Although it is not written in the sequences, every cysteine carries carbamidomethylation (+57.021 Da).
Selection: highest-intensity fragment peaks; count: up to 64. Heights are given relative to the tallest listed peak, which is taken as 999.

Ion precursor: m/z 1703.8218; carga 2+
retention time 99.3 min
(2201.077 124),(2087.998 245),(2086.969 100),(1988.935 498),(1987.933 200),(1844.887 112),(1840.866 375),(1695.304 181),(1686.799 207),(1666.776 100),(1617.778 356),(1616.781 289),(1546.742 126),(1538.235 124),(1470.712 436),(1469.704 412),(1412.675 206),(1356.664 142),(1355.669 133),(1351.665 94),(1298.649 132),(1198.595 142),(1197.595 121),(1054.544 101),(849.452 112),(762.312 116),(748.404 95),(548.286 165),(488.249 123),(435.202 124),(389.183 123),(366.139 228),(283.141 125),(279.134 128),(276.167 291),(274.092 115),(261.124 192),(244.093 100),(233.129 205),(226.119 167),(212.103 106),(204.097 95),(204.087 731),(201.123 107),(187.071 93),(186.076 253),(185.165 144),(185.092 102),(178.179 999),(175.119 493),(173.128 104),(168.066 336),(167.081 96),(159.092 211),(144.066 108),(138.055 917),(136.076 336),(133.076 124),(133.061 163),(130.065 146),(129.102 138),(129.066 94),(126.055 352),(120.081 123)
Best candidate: LSDQCTGLQGFLVFHSFGGGTGSGFTSLLMER
Conf.: secure
Mods: only the fixed ones | Molecular formula: C150H228N40O47S2 | Error: +4.9 ppm | Explained intensity: 35% | Cleavages seen: 16 of 31 | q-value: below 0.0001
Interpreted peaks:
120.081 imm. F
173.128 a2
175.119 y1
201.123 b2
435.202 y3
548.286 y4
748.404 y6
762.312 b7
849.452 y7
1197.595 y11
1198.595 y11 13C
1298.649 y12
1351.665 y26²⁺
1355.669 y13
1356.664 y13 13C
1412.675 y14
1469.704 y15
1470.712 y15 13C
1616.781 y16
1617.778 y16 13C
1686.799 b15-NH3
1695.304 precursor-NH3²⁺
1840.866 y18
1987.933 y19

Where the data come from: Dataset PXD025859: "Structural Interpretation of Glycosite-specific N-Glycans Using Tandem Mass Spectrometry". Recorded for this sample: organism: Mus musculus; material: brain; treatment: untreated; extract: MAX glycopeptide enrichment. Proteins were proteolysed with trypsin. Fragment spectra were generated by HCD and measured on Orbitrap Fusion Lumos.